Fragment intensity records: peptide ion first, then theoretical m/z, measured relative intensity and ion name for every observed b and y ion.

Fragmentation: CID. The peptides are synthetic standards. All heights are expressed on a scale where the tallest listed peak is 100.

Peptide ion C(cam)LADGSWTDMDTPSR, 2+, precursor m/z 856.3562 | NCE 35
> 359.204, 59 (y3)
> 460.186, 61 (b4)
> 461.700, 5 (y8++)
> 517.208, 5 (b5)
> 554.740, 2 (y9++)
> 575.278, 36 (y5)
> 604.240, 10 (b6)
> 684.280, 12 (y12++)
> 706.319, 35 (y6)
> 719.799, 48 (y13++)
> 776.341, 1 (y14++)
> 790.319, 13 (b7)
> 821.346, 55 (y7)
> 891.367, 6 (b8)
> 922.393, 100 (y8)
> 1006.393, 14 (b9)
> 1108.473, 82 (y9)
> 1137.434, 9 (b10)
> 1195.505, 38 (y10)
> 1252.526, 95 (y11)
> 1353.509, 39 (b12)
> 1367.553, 6 (y12)
> 1438.590, 2 (y13)
> 1537.593, 5 (b14)

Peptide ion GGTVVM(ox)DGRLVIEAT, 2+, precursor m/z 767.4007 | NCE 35
> 320.145, 5 (y3)
> 401.245, 2 (y7++)
> 433.229, 8 (y4)
> 501.755, 2 (b10++)
> 532.298, 2 (y5)
> 551.290, 14 (b11++)
> 561.270, 1 (b6)
> 607.832, 22 (b12++)
> 645.382, 2 (y6)
> 659.855, 3 (y12++)
> 672.353, 98 (b13++)
> 676.297, 4 (b7)
> 707.872, 100 (b14++)
> 710.379, 3 (y13++)
> 733.319, 1 (b8)
> 738.890, 10 (y14++)
> 801.483, 1 (y7)
> 858.504, 2 (y8)
> 889.420, 5 (b9)
> 973.531, 2 (y9)
> 1002.504, 7 (b10)
> 1101.572, 38 (b11)
> 1120.567, 2 (y10)
> 1214.656, 37 (b12)
> 1343.699, 3 (b13)

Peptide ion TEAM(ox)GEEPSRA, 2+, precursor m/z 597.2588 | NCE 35
> 231.098, 28 (b2)
> 246.156, 5 (y2)
> 302.135, 20 (b3)
> 333.188, 2 (y3)
> 430.241, 100 (y4)
> 449.170, 22 (b4)
> 482.214, 58 (y9++)
> 506.192, 11 (b5)
> 546.735, 5 (y10++)
> 552.735, 49 (b10++)
> 559.283, 55 (y5)
> 635.234, 18 (b6)
> 688.326, 13 (y6)
> 745.348, 70 (y7)
> 764.277, 41 (b7)
> 892.383, 29 (y8)
> 948.362, 5 (b9)
> 963.420, 55 (y9)

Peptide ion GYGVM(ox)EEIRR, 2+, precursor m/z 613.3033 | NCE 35
> 175.119, 19 (y1)
> 221.092, 16 (b2)
> 278.114, 43 (b3)
> 331.220, 15 (y2)
> 351.698, 11 (y5++)
> 377.182, 17 (b4)
> 425.216, 6 (y6++)
> 444.304, 79 (y3)
> 474.750, 8 (y7++)
> 503.261, 34 (y8++)
> 524.217, 8 (b5)
> 526.247, 4 (b9++)
> 573.347, 100 (y4)
> 584.793, 10 (y9++)
> 653.260, 7 (b6)
> 702.389, 16 (y5)
> 782.303, 18 (b7)
> 849.425, 8 (y6)
> 895.387, 4 (b8)
> 1005.515, 26 (y8)
> 1051.488, 53 (b9)

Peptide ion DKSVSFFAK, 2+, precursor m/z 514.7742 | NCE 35
> 218.150, 3 (y2)
> 244.129, 17 (b2)
> 331.161, 6 (b3)
> 365.218, 4 (y3)
> 430.230, 6 (b4)
> 457.261, 59 (y8++)
> 599.319, 24 (y5)
> 664.330, 2 (b6)
> 698.387, 28 (y6)
> 785.419, 100 (y7)
> 811.398, 2 (b7)
> 882.436, 5 (b8)

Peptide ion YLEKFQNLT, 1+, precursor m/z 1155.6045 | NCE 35
> 406.197, 4 (b3)
> 475.251, 2 (y4)
> 534.292, 6 (b4)
> 622.320, 2 (y5)
> 681.361, 20 (b5)
> 750.414, 13 (y6)
> 809.419, 19 (b6)
> 879.457, 10 (y7)
> 923.462, 18 (b7)
> 992.541, 2 (y8)
> 1036.546, 100 (b8)

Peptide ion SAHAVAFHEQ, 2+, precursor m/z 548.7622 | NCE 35
> 276.119, 2 (y2)
> 296.135, 11 (b3)
> 367.172, 14 (b4)
> 411.206, 5 (b8++)
> 413.178, 8 (y3)
> 466.241, 14 (b5)
> 469.728, 100 (y8++)
> 475.728, 25 (b9++)
> 505.246, 3 (y9++)
> 537.278, 7 (b6)
> 560.246, 6 (y4)
> 631.283, 20 (y5)
> 684.346, 6 (b7)
> 730.352, 24 (y6)
> 801.389, 27 (y7)
> 821.405, 8 (b8)
> 950.448, 5 (b9)

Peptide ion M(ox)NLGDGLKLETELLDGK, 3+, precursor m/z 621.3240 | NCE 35
> 204.134, 5 (y2)
> 216.626, 2 (y4++)
> 262.086, 9 (b2)
> 319.161, 3 (y3)
> 375.170, 14 (b3)
> 388.213, 3 (y7++)
> 423.213, 1 (b8++)
> 432.245, 6 (y4)
> 479.755, 2 (b9++)
> 509.277, 2 (y9++)
> 544.276, 5 (b10++)
> 545.329, 8 (y5)
> 547.218, 5 (b5)
> 573.324, 9 (y10++)
> 594.800, 20 (b11++)
> 604.240, 11 (b6)
> 658.377, 22 (y12++)
> 659.321, 6 (b12++)
> 674.372, 6 (y6)
> 715.863, 18 (b13++)
> 717.324, 7 (b7)
> 744.401, 100 (y14++)
> 772.405, 4 (b14++)
> 775.420, 16 (y7)
> 800.943, 47 (y15++)
> 829.919, 5 (b15++)
> 845.419, 12 (b8)
> 857.965, 7 (y16++)
> 858.430, 10 (b16++)
> 904.462, 6 (y8)
> 958.503, 2 (b9)
> 1017.546, 6 (y9)
> 1145.641, 2 (y10)

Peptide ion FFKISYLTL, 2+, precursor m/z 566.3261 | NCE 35
> 233.150, 42 (y2)
> 295.144, 15 (b2)
> 346.234, 10 (y3)
> 393.713, 2 (b6++)
> 419.258, 3 (y7++)
> 423.239, 21 (b3)
> 450.255, 7 (b7++)
> 492.792, 29 (y8++)
> 500.779, 69 (b8++)
> 509.297, 37 (y4)
> 536.323, 20 (b4)
> 596.329, 9 (y5)
> 623.355, 35 (b5)
> 709.413, 22 (y6)
> 786.419, 24 (b6)
> 837.508, 59 (y7)
> 899.503, 100 (b7)
> 984.576, 8 (y8)
> 1000.550, 36 (b8)

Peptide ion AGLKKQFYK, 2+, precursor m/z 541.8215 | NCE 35
> 242.150, 12 (b3)
> 293.155, 3 (y4++)
> 310.176, 13 (y2)
> 313.703, 5 (b6++)
> 357.203, 1 (y5++)
> 370.245, 7 (b4)
> 387.237, 5 (b7++)
> 421.250, 22 (y6++)
> 457.245, 15 (y3)
> 468.769, 33 (b8++)
> 477.792, 100 (y7++)
> 498.340, 25 (b5)
> 506.303, 33 (y8++)
> 585.303, 20 (y4)
> 626.398, 11 (b6)
> 713.398, 46 (y5)
> 773.467, 16 (b7)
> 841.493, 15 (y6)
> 936.530, 69 (b8)
> 954.577, 27 (y7)